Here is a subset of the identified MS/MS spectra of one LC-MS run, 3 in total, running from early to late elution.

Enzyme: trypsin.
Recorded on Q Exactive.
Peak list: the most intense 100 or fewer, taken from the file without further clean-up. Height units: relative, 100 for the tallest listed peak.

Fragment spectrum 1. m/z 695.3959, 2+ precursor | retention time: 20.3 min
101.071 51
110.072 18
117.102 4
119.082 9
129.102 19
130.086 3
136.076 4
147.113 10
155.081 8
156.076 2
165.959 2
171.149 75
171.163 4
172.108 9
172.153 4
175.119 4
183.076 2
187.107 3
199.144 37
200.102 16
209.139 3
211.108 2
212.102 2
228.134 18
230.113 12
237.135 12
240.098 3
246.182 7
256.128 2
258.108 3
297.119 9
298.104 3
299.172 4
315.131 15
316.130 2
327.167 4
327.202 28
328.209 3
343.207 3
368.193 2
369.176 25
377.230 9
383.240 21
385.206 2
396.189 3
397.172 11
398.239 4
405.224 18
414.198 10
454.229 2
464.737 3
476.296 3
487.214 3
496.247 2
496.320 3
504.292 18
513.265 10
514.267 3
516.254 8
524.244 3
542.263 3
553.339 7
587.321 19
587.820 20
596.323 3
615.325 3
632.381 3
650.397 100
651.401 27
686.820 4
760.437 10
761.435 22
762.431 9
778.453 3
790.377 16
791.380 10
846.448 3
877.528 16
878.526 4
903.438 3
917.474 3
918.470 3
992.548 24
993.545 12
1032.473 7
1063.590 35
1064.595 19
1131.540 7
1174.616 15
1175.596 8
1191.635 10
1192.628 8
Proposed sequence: VVQADVQPGLHVK (0.99)
Ion assignments: imm Q at 101.071; imm H at 110.072; y1-H2O at 129.102; y1-NH3 at 130.086; y1 at 147.113; internal-PG at 155.081; a2 at 171.149; internal-QA-CO at 172.108; a2+i at 172.153; b2 at 199.144; internal-QA at 200.102; internal-HV-CO at 209.139; internal-VQ at 228.134; internal-HV at 237.135; y2 at 246.182; internal-VQA at 299.172; internal-QAD at 315.131; b3 at 327.202; b3+i at 328.209; y3 at 383.240; b4 at 398.239; internal-PGLH at 405.224; internal-VQAD at 414.198; y4 at 496.320; internal-PGLHV at 504.292; b5 at 513.265; b5+i at 514.267; y5 at 553.339; y11-H2O^2 at 587.321; y11-NH3^2 at 587.820; y11^2 at 596.323; y6 at 650.397; y6+i at 651.401; y7-NH3 at 761.435; y7-NH3+i at 762.431; y7 at 778.453; y8 at 877.528; y8+i at 878.526; y9 at 992.548; y9+i at 993.545; y10 at 1063.590; y10+i at 1064.595; y11-NH3 at 1174.616; y11 at 1191.635; y11+i at 1192.628

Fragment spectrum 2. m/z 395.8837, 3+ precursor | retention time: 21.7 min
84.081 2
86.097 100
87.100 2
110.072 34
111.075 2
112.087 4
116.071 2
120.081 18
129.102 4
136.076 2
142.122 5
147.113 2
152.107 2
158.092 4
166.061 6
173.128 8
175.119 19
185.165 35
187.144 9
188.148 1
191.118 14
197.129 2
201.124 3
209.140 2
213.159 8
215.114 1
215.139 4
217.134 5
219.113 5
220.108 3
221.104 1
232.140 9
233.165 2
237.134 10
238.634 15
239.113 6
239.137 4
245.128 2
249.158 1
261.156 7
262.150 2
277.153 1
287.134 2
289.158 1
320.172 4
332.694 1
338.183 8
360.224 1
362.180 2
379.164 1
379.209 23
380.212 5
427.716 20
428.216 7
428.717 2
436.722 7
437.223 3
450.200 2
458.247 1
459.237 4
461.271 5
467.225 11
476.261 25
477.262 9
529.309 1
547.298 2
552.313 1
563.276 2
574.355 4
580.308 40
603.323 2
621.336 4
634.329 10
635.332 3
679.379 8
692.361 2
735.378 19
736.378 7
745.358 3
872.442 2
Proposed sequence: LTVHTSAPFGR (0.99)
Ion assignments: imm L/I at 86.097; imm L/I+i at 87.100; imm H at 110.072; imm H+i at 111.075; imm R-NH3 at 112.087; imm F at 120.081; y1-NH3 at 158.092; internal-TV-CO at 173.128; y1 at 175.119; a2 at 187.144; a2+i at 188.148; b2-H2O at 197.129; internal-TV at 201.124; internal-VH-CO at 209.140; y2-NH3 at 215.114; b2 at 215.139; b4-H2O^2 at 217.134; internal-HT-H2O at 221.104; y2 at 232.140; internal-VH at 237.134; y4^2 at 238.634; internal-HT at 239.113; y4^2+i at 239.137; internal-PF at 245.128; internal-TVH-H2O at 320.172; internal-TVH at 338.183; y3-NH3 at 362.180; y3 at 379.209; y3+i at 380.212; y8-H2O^2 at 427.716; y8-H2O^2+i at 428.216; y8-H2O^2+2i at 428.717; y8^2 at 436.722; y8^2+i at 437.223; y4-H2O at 458.247; y4-NH3 at 459.237; y4 at 476.261; y4+i at 477.262; y5 at 547.298; b5 at 552.313; b6-H2O at 621.336; y6 at 634.329; y6+i at 635.332; y7 at 735.378; y7+i at 736.378; y8 at 872.442

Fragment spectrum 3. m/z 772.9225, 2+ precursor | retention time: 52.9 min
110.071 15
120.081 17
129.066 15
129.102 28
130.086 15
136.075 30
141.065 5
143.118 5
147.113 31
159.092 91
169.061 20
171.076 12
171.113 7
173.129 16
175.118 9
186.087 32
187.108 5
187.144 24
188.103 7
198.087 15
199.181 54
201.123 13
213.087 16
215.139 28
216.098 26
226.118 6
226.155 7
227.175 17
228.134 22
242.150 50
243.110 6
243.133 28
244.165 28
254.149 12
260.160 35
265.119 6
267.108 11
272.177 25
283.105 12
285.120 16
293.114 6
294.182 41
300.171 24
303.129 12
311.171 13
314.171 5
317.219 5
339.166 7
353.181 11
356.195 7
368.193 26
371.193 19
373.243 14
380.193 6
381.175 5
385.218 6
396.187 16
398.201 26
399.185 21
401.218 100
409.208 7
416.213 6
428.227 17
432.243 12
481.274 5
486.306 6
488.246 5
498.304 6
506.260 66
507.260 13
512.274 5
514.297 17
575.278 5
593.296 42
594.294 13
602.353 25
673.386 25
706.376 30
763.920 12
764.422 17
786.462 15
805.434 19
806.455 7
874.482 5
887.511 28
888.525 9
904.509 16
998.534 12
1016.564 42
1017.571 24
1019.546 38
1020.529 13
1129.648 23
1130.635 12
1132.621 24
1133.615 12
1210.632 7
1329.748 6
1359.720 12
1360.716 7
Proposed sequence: GQGGLLDVVLSPDFK (0.99)
Ion assignments: imm F at 120.081; y1-H2O at 129.102; y1-NH3 at 130.086; y1 at 147.113; b2-NH3 at 169.061; b2 at 186.087; internal-GGL at 228.134; b3 at 243.110; b4-NH3 at 283.105; y2 at 294.182; internal-DVV at 314.171; internal-QGGL at 356.195; b5-NH3 at 396.187; y3 at 409.208; y4-H2O at 488.246; y4 at 506.260; y4+i at 507.260; y5-H2O at 575.278; y5 at 593.296; y5+i at 594.294; y6 at 706.376; p-H2O^2 at 763.920; p-H2O^2+i at 764.422; y7 at 805.434; y8 at 904.509; y9 at 1019.546; y10 at 1132.621; y10+i at 1133.615
Another precursor seems to contribute: QSSLIETLAGLDAVK (2+), giving b2 at 216.098; b3 at 303.129; y3 at 317.219; b4 at 416.213; y4 at 432.243; y6 at 602.353; y7 at 673.386; y10 at 1016.564; y11 at 1129.648